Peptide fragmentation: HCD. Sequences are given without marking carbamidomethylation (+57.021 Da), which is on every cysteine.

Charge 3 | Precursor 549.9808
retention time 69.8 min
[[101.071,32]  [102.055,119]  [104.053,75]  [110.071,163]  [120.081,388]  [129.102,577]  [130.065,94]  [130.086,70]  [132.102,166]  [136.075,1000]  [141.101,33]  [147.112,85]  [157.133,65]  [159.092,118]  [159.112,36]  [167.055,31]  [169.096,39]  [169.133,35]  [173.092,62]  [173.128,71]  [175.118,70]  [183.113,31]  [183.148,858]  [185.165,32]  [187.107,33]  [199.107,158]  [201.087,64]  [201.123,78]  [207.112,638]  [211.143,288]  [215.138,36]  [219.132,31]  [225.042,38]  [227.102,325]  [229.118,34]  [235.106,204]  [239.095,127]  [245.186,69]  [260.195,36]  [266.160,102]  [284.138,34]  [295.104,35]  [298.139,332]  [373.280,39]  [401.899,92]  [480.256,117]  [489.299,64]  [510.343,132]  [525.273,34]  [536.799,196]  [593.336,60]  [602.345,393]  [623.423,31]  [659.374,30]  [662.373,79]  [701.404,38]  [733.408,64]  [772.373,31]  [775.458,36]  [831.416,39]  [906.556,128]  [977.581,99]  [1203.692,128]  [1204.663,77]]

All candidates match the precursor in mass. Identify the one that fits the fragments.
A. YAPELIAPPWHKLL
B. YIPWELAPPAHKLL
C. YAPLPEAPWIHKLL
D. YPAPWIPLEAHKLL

C = YAPLPEAPWIHKLL. Matches among the b and y ions: 5 for A, 4 for B, 11 for C and 4 for D.

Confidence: confident, 99%
Assigned peaks: 132.102 y1, 245.186 y2, 373.280 y3, 510.343 y4, 623.423 y5, 906.556 y7, 977.581 y8, 489.299 y8^2, 1203.692 y10, 602.345 y10^2, 235.106 b2, 593.336 y10-H2O^2, 207.112 a2, 298.139 internal-PEA, 662.373 internal-PWIHK, 775.458 internal-PWIHKL, 102.055 imm E, 110.071 imm H, 136.075 imm Y, 159.092 imm W